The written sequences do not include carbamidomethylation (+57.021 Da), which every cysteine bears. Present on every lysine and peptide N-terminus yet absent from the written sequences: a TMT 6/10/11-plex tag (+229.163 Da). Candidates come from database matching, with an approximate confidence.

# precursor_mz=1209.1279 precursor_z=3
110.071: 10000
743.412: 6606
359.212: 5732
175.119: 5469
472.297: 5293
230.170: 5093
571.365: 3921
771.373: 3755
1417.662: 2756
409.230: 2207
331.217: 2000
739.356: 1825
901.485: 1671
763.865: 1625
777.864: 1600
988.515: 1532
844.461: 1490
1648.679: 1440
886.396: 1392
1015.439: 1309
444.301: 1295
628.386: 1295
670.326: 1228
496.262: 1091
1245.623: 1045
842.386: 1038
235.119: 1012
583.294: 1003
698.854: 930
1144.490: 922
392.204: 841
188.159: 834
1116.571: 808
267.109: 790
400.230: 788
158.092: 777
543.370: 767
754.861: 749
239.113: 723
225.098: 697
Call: ELVGDTGSQEGDHEPS(ph)GS(ph)ET(ph)EEDTSSSPHR (0.90)
Error: -1.0 ppm | Cleavages seen: 22 of 29 | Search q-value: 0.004 | Neutral mass: 3624.362 Da | Residues the ladder does not order: G11-D12, P15-T20, P28-H29
Peak identities: imm(H) at 110.071, b5 at 743.412, b1 at 359.212, y1 at 175.119, b2 at 472.297, intact tag at 230.170, b3 at 571.365, y7 at 771.373, b12 at 1417.662, y3 at 409.230, a1 at 331.217, b7 at 901.485, b13^2+ at 777.864, b8 at 988.515, b6 at 844.461, y8 at 886.396, y9 at 1015.439, a2 at 444.301, b4 at 628.386, y6 at 670.326, y4 at 496.262, b10 at 1245.623, b14^2+ at 842.386, int. PH at 235.119, y5 at 583.294, y10 at 1144.490, y3-17 at 392.204, b9 at 1116.571, int. HE at 267.109, y1-17 at 158.092, a3 at 543.370, int. HE-28 at 239.113

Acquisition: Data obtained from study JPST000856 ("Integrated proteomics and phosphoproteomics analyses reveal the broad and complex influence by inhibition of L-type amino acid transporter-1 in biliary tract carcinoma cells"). The biological source of the sample is Homo sapiens. Recorded for this sample: strain: KKU-100; material: biliary tract cancer cells; extract: IMAC phosphopeptide enrichment. Cleaved with trypsin. Source instrument: Q Exactive.